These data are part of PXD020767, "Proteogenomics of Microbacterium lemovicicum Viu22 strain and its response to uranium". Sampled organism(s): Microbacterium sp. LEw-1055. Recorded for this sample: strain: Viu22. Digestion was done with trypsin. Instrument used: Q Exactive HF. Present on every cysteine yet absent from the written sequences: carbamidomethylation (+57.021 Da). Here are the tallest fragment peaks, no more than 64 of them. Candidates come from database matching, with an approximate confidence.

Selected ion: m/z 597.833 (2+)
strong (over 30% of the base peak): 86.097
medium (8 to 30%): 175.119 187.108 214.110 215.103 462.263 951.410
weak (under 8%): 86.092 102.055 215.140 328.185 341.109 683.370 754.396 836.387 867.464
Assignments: y1 (175.119), y7 (754.396), b2 (215.103), b3 (328.185), a2 (187.108), immonium L/I (86.097)
Peptide: DVLLAQHVGSR 0.99
Modified residues: none
Formula: C51H87N17O16
Monoisotopic mass: 1193.6517 Da
Backbone bonds with an ion: 4 of 10
Observed mass: 1193.651 Da